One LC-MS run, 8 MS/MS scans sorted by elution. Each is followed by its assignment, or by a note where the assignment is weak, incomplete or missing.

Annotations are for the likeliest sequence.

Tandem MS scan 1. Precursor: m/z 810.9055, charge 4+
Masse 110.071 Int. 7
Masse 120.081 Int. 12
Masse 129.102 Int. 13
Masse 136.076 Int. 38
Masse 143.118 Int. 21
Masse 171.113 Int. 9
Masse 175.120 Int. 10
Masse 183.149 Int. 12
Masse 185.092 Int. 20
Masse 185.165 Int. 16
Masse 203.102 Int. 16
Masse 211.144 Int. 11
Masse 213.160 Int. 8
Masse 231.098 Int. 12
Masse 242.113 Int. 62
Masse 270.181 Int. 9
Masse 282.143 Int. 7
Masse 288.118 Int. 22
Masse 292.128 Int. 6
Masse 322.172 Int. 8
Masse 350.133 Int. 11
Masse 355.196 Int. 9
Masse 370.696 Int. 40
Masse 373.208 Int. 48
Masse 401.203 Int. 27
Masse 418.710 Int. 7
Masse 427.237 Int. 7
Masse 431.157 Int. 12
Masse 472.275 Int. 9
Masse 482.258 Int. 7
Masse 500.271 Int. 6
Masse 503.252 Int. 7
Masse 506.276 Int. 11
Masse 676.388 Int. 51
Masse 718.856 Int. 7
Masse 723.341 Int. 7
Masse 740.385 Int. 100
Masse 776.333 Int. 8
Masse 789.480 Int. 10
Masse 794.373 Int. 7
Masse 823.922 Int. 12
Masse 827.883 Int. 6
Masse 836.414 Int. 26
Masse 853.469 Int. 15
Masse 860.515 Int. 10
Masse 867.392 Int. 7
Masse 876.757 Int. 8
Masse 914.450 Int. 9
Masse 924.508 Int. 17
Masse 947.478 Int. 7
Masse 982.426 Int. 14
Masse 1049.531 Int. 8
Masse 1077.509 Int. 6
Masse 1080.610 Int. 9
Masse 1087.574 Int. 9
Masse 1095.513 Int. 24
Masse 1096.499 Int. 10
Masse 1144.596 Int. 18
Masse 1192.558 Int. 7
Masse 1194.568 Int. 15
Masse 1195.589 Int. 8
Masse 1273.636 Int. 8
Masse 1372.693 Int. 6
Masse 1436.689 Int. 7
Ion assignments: 110.071: H immonium, 136.076: Y immonium, 143.118: internal-GI-CO, 171.113: internal-GI, 175.120: y1, 183.149: internal-PI-CO, 185.092: b2-H2O, 185.165: internal-IV-CO, 203.102: b2, 211.144: internal-PI, 213.160: internal-IV, 242.113: b3-H2O, 270.181: internal-GIV, 292.128: internal-GYA, 322.172: y5²⁺, 350.133: internal-YEG, 355.196: b4-H2O, 370.696: y6²⁺, 373.208: b4, 427.237: y7²⁺, 472.275: b5, 503.252: internal-PIYE, 506.276: y4, 676.388: y6-CH4SO, 718.856: y12²⁺, 740.385: y6, 823.922: y14²⁺, 853.469: y7, 860.515: y8-CH4SO, 924.508: y8, 1049.531: y18²⁺, 1077.509: b21²⁺, 1087.574: y9, 1144.596: y10, 1194.568: b23²⁺, 1273.636: y11, 1372.693: y12-CH4SO, 1436.689: y12
Peptide candidates: {"TTGIVLDS[Formyl]GDGVTHNVPIYEGYALPHAIM[Oxidation]R": "low, 50%", "[Formyl]-TTGIVLDSGDGVTHNVPIYEGYALPHAIM[Oxidation]R": "very low, 15%", "TT[Formyl]GIVLDSGDGVTHNVPIYEGYALPHAIM[Oxidation]R": "very low, 5%", "T[Formyl]TGIVLDSGDGVTHNVPIYEGYALPHAIM[Oxidation]R": "very low, 5%"}

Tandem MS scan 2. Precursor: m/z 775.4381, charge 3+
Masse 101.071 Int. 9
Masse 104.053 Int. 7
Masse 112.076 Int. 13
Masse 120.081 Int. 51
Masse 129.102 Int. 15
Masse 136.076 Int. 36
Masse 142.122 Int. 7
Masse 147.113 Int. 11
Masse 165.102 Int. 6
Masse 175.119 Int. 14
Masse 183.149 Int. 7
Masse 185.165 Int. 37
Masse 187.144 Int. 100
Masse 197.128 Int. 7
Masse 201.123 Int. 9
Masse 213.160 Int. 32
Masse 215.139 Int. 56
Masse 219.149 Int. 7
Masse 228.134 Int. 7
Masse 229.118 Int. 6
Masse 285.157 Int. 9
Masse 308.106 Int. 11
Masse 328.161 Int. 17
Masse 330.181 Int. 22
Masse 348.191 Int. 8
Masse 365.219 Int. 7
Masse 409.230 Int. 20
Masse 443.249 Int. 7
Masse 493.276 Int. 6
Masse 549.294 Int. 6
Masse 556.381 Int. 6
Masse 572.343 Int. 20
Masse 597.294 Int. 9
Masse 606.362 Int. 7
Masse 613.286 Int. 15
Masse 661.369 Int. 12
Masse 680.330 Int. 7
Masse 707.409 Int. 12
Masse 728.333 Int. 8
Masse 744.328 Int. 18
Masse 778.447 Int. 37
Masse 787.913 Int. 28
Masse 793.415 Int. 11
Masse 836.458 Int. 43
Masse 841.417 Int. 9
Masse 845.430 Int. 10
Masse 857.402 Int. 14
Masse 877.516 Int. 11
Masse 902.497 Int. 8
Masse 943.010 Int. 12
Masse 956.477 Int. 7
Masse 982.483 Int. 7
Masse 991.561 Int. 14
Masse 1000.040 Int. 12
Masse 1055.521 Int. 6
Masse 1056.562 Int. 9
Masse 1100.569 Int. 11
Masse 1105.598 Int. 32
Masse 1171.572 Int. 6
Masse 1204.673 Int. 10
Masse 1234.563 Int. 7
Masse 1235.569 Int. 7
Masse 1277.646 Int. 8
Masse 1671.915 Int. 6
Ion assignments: 101.071: Q immonium, 120.081: F immonium, 129.102: y1-H2O, 147.113: y1, 185.165: a2, 213.160: b2, 285.157: internal-ING, 328.161: internal-NGK[Formyl], 572.343: y5, 836.458: y14²⁺, 943.010: y16²⁺, 1000.040: y17²⁺, 1056.562: y18²⁺, 1100.569: y9, 1671.915: y14
Peptide candidates: {"LVINGK[Formyl]PITIFQERDPTNIK": "low, 40%"}

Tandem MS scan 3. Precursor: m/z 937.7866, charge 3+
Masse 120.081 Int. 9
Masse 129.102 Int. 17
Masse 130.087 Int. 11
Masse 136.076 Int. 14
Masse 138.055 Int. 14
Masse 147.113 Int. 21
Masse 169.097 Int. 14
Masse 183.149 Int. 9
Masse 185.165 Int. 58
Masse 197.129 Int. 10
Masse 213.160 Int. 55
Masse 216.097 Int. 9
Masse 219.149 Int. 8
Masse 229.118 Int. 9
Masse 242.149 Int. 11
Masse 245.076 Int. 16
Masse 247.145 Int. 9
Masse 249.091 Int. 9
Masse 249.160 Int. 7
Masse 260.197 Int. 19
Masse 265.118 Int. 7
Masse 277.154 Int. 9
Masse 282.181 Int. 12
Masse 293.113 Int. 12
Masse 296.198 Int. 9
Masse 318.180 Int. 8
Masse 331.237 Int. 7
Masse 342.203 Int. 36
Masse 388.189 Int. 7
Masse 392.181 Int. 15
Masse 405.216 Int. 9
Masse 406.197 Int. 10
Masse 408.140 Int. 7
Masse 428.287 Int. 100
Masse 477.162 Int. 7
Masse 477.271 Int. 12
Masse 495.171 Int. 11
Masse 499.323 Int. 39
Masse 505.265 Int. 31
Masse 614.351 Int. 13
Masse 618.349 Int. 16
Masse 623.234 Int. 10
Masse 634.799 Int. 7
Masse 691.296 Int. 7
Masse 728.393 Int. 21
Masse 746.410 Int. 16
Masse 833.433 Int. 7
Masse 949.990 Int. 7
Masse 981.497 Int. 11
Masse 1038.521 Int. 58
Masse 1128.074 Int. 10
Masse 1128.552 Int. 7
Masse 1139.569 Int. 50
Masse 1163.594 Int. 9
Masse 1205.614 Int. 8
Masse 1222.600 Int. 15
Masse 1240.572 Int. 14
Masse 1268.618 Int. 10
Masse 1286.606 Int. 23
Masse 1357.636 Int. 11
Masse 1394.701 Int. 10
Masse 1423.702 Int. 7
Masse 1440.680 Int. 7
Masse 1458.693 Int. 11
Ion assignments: 129.102: y1-H2O, 130.087: y1-NH3, 136.076: Y immonium, 147.113: y1, 169.097: internal-AP, 185.165: a2, 213.160: b2, 216.097: internal-QS, 229.118: internal-VE, 242.149: internal-LQ, 245.076: internal-DE, 249.091: internal-M[Oxidation]T, 249.160: internal-YL-CO, 260.197: y2, 265.118: internal-EY-CO, 277.154: internal-YL, 282.181: internal-PAL, 293.113: internal-EY, 331.237: y3, 342.203: b3, 388.189: internal-EYL-H2O, 392.181: internal-VEY, 405.216: internal-YLQ, 406.197: internal-EYL, 408.140: internal-YDE, 428.287: y4, 477.271: a4, 495.171: internal-SYDE, 499.323: y5, 505.265: b4, 614.351: y6, 618.349: b5, 634.799: y13-H2O²⁺, 728.393: y7, 746.410: b6, 833.433: b7, 981.497: y10, 1038.521: y11, 1139.569: y12, 1222.600: y13-CH4SO, 1240.572: b10, 1286.606: y13, 1357.636: y14, 1440.680: y15-H2O, 1458.693: y15
Peptide candidates: {"IVEYLQSYDEITAM[Oxidation]TGD[Dehydrated]GVNDAPALK": "fairly high, 85%"}
Molecular formula: C123H191N29O44S
Error: +2.1 ppm
Intensity explained: 84%
Stretches of unproven order: I1-V2, Y8-E10, D17-V19

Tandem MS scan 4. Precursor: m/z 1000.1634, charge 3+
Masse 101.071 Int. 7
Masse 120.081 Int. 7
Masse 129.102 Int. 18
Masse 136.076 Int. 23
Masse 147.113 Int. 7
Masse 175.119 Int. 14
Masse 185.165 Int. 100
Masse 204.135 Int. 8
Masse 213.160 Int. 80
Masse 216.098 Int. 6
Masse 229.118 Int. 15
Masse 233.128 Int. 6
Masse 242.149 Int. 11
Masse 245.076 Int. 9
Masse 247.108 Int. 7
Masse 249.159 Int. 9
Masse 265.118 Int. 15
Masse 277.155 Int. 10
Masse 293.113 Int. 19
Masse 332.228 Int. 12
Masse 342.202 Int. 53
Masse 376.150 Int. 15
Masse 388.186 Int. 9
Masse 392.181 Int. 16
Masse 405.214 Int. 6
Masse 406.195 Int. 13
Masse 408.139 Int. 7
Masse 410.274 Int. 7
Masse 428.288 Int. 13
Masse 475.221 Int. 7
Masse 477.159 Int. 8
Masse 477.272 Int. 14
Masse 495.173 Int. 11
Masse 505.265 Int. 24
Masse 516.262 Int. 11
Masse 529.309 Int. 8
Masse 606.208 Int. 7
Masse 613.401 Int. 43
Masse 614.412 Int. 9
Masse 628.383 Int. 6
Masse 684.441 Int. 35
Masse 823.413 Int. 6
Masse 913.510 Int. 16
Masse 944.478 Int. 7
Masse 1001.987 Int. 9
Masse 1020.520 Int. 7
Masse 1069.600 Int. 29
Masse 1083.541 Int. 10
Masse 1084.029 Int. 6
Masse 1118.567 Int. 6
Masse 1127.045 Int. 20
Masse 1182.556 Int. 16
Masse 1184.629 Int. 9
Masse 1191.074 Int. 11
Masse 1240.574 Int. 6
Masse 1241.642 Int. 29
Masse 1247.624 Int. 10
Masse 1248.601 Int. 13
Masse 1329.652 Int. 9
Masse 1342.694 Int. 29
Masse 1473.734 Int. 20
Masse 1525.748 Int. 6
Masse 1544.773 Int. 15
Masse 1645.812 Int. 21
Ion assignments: 101.071: Q immonium, 129.102: y1-H2O, 136.076: Y immonium, 147.113: y1, 185.165: a2, 213.160: b2, 216.098: internal-QS, 229.118: internal-VE, 242.149: internal-LQ, 245.076: internal-DE, 249.159: internal-YL-CO, 265.118: internal-EY-CO, 277.155: internal-YL, 293.113: internal-EY, 332.228: y2, 342.202: b3, 388.186: internal-EYL-H2O, 392.181: internal-VEY, 405.214: internal-YLQ, 406.195: internal-EYL, 408.139: internal-YDE, 428.288: y3-NH3, 477.272: a4, 495.173: internal-SYDE, 505.265: b4, 613.401: y5, 684.441: y6, 823.413: y16²⁺, 913.510: y8, 944.478: y18²⁺, 1001.987: y19²⁺, 1069.600: y10, 1127.045: y21²⁺, 1182.556: y22-NH3²⁺, 1184.629: y11, 1191.074: y22²⁺, 1240.574: b10, 1241.642: y12, 1342.694: y13, 1473.734: y14, 1525.748: b13, 1544.773: y15, 1645.812: y16
Peptide candidates: {"IVEYLQSYDEITAMTGDGVNDAPALK[Carbamidomethyl]K": "medium, 75%"}

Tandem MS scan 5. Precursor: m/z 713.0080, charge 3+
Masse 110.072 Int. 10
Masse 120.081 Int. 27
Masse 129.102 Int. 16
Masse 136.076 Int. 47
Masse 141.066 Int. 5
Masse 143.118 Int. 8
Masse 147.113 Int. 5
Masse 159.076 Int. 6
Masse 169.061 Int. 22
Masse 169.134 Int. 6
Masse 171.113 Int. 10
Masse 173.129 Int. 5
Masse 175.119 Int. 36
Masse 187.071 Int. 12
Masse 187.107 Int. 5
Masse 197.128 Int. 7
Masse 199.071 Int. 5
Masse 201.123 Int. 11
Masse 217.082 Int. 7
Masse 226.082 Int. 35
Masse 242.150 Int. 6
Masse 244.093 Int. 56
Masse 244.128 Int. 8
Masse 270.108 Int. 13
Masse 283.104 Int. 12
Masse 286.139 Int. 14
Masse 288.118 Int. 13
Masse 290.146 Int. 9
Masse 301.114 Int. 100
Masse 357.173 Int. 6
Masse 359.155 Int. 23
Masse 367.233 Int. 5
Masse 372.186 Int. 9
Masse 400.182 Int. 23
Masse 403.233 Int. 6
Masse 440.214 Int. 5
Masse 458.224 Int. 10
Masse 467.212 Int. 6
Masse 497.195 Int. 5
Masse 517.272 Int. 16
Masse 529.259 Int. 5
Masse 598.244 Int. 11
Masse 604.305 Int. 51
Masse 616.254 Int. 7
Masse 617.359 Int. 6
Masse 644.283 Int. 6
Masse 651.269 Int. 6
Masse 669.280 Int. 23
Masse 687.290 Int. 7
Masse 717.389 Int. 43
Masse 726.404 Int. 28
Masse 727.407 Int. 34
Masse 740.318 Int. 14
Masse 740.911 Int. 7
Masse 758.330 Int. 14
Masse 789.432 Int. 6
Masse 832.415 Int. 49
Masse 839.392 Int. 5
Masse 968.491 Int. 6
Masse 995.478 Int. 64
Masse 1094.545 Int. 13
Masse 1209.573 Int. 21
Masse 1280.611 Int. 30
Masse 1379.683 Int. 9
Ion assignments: 136.076: Y immonium, 143.118: internal-AV-CO, 159.076: a2, 169.061: b2-H2O, 171.113: internal-AV, 173.129: internal-IS-CO, 175.119: y1, 187.071: b2, 199.071: internal-DT-H2O, 201.123: internal-IS, 217.082: internal-DT, 226.082: b3-H2O, 242.150: internal-AAV, 244.093: b3, 244.128: internal-TAA, 270.108: internal-DTA-H2O, 283.104: b4-H2O, 286.139: internal-VAD, 288.118: internal-DTA, 290.146: y2, 301.114: b4, 359.155: internal-DTAA, 372.186: a5, 400.182: b5, 403.233: y3, 497.195: b6-H2O, 517.272: y4, 598.244: b7-H2O, 604.305: y5, 616.254: b7, 669.280: b8-H2O, 687.290: b8, 717.389: y6, 740.318: b9-H2O, 758.330: b9, 832.415: y7, 839.392: b10-H2O, 995.478: y8, 1094.545: y9, 1209.573: y10, 1280.611: y11, 1379.683: y12
Peptide candidates: {"[Formyl]-GTGGVDTAAVADVYDISNIDR": "fairly high, 85%"}
Molecular formula: C89H141N25O36
Error: +2.4 ppm
Intensity explained: 80%
Stretches of unproven order: G1-T2, D6-T7

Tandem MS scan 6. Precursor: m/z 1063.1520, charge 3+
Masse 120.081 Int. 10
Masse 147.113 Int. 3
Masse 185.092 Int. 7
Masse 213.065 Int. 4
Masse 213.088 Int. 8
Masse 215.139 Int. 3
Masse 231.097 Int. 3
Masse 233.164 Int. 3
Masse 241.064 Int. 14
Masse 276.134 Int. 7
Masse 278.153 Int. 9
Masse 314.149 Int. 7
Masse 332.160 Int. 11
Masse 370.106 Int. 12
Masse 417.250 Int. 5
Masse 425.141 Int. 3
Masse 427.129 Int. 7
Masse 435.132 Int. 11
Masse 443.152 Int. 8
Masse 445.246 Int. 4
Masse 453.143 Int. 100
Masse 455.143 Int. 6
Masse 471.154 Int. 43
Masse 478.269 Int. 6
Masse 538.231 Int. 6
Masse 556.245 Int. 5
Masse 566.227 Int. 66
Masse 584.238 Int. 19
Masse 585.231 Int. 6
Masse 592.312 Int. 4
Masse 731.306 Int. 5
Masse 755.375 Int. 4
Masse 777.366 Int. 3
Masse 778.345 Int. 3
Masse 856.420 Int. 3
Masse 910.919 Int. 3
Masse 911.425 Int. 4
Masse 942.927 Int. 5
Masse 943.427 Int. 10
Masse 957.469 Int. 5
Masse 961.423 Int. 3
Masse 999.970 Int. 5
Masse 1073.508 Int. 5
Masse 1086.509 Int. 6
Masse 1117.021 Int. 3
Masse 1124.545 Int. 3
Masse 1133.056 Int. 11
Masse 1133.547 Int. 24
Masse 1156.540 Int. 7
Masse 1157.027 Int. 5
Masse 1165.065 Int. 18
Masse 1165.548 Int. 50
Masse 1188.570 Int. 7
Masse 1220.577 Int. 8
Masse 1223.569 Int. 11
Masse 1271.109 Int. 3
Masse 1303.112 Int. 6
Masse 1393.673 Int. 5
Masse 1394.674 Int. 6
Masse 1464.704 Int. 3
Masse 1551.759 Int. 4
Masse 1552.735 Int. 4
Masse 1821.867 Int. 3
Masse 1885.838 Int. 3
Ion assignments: 120.081: F immonium, 147.113: y1, 185.092: internal-PS, 213.088: internal-ET-H2O, 215.139: internal-TL, 231.097: internal-ET, 241.064: b2, 276.134: internal-FQ, 278.153: y2, 314.149: internal-PSF-H2O, 332.160: internal-PSF, 370.106: b3, 445.246: internal-PSFI, 453.143: b4-H2O, 471.154: b4, 478.269: y4, 556.245: a5, 566.227: b5-H2O, 584.238: b5, 592.312: y5, 731.306: b6, 755.375: y6, 856.420: y7, 942.927: y17²⁺, 943.427: y17²⁺ isotope, 957.469: y8, 1086.509: y9, 1156.540: y21-NH3²⁺, 1223.569: y10, 1393.673: y12, 1394.674: y12 isotope, 1464.704: y13
Peptide candidates: {"C[Pyro-carbamidomethyl]PETLFQPSFIGM[Oxidation]ESAGIHETTYNSIMK": "medium, 70%"}

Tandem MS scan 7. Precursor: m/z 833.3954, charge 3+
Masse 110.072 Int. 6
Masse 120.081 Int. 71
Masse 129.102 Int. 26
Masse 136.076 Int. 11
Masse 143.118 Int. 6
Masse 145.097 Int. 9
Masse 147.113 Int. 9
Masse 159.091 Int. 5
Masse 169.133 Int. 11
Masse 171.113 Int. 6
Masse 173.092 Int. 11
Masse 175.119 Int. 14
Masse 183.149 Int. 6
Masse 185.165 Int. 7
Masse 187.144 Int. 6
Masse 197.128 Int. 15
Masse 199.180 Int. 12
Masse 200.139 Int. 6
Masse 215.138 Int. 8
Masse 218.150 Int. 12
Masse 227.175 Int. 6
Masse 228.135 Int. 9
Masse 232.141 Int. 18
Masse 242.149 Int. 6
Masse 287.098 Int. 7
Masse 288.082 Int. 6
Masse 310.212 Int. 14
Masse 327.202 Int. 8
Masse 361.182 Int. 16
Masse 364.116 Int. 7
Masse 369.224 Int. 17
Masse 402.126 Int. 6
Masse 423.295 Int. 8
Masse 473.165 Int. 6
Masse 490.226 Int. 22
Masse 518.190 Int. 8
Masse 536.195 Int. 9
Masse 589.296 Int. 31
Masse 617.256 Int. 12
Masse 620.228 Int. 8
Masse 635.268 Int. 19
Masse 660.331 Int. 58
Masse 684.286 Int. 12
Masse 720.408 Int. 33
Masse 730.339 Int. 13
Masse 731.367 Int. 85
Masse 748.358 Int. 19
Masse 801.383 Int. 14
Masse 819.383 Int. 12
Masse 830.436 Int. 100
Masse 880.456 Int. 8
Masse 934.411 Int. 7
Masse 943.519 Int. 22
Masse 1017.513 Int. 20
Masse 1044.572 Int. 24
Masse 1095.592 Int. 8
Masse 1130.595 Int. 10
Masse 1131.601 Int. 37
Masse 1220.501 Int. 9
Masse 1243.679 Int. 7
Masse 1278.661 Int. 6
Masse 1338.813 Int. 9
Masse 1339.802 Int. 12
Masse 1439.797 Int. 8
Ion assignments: -
Peptide candidates: unidentified

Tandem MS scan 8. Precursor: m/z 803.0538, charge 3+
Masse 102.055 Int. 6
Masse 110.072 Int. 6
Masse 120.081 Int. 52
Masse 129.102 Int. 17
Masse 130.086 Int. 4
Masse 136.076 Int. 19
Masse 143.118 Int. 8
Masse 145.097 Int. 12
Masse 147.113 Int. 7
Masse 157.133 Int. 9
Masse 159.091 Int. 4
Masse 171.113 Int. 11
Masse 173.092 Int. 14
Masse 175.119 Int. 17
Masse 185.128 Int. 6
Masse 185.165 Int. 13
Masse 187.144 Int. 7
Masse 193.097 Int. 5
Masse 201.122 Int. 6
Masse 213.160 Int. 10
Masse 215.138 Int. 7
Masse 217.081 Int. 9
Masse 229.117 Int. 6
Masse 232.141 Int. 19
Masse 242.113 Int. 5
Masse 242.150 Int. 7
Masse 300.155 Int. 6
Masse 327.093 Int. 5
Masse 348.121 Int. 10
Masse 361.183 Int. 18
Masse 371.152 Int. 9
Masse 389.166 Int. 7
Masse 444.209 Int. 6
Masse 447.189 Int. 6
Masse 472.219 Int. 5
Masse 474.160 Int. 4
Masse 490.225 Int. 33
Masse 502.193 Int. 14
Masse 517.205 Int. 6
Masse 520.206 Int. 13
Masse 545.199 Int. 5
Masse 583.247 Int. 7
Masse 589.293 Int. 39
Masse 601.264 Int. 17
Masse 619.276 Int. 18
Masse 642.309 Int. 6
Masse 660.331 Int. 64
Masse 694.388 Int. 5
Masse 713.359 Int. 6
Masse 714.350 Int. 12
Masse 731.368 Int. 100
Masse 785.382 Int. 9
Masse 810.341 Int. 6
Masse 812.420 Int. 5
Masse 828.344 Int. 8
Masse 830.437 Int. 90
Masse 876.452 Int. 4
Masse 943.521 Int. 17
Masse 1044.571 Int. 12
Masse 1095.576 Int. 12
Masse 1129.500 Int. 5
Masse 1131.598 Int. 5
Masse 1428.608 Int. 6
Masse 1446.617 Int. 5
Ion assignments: -
Peptide candidates: unknown

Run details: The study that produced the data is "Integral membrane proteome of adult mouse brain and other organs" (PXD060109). Sample origin: Mus musculus. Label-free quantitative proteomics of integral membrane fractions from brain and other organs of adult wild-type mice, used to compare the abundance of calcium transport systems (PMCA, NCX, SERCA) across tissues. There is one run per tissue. Experimental condition: genotype: wild type; material: skeletal muscle; extract: integral membrane fraction (carbonate-extracted); time: adult. Peptides were generated by digestion with trypsin.